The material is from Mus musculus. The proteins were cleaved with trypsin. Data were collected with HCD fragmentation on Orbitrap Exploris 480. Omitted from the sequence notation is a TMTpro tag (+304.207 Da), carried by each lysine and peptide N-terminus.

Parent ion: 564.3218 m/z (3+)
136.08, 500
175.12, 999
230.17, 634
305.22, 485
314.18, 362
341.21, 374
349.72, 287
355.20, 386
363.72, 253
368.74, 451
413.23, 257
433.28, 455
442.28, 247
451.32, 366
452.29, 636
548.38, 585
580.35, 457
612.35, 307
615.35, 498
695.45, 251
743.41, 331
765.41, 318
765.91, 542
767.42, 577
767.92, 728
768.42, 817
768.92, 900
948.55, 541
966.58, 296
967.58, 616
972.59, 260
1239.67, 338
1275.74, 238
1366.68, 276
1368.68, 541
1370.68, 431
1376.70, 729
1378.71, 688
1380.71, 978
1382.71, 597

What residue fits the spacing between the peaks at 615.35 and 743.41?
Observed 128.06, residue mass 128.06, matched to glutamine (Q).

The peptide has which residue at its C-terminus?
Residue: arginine (R).

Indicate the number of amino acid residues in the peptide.
8 amino acid residues.

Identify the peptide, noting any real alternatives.
FYQPDKER
Reliability: 99%
Alternative assignments: none in contention

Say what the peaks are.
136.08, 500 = immonium Y
175.12, 999 = y(1)
230.17, 634 = unassigned
305.22, 485 = tag ion
314.18, 362 = unassigned
341.21, 374 = unassigned
349.72, 287 = unassigned
355.20, 386 = unassigned
363.72, 253 = unassigned
368.74, 451 = y(3)²⁺
413.23, 257 = unassigned
433.28, 455 = unassigned
442.28, 247 = unassigned
451.32, 366 = unassigned
452.29, 636 = b(1)
548.38, 585 = unassigned
580.35, 457 = unassigned
612.35, 307 = unassigned
615.35, 498 = b(2)
695.45, 251 = unassigned
743.41, 331 = b(3)
765.41, 318 = unassigned
765.91, 542 = unassigned
767.42, 577 = unassigned
767.92, 728 = unassigned
768.42, 817 = unassigned
768.92, 900 = unassigned
948.55, 541 = y(5)
966.58, 296 = unassigned
967.58, 616 = unassigned
972.59, 260 = unassigned
1239.67, 338 = y(7)
1275.74, 238 = unassigned
1366.68, 276 = unassigned
1368.68, 541 = unassigned
1370.68, 431 = unassigned
1376.70, 729 = unassigned
1378.71, 688 = unassigned
1380.71, 978 = unassigned
1382.71, 597 = unassigned

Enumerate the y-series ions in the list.
y1, y3, y5 and y7.

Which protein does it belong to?
Platelet-activating factor acetylhydrolase (Pla2g7, Q60963), residues 333 to 340.